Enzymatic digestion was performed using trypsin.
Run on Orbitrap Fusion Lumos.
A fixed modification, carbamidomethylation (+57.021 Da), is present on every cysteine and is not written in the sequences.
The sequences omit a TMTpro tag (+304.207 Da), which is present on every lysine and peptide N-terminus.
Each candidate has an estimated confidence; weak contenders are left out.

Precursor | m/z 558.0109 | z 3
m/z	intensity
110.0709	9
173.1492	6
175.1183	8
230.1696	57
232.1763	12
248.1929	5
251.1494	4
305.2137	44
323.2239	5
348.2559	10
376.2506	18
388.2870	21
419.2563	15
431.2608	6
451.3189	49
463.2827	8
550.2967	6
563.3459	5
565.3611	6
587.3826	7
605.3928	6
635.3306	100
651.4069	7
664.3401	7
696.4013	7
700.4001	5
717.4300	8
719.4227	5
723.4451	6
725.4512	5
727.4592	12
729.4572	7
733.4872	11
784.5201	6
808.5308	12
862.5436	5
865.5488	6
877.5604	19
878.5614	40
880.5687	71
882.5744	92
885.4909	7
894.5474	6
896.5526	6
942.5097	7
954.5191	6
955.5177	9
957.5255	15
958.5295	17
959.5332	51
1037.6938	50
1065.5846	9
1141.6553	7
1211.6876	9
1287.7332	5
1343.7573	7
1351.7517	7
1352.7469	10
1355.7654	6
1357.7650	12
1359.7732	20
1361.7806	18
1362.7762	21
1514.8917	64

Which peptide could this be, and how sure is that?
ASGDPGKK (0.90)

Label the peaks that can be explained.
  451.3189 y1
  1037.6938 y4
  376.2506 b1
  463.2827 b2
  635.3306 b4
  348.2559 a1
  587.3826 int(PGK)
  305.2137 intact tag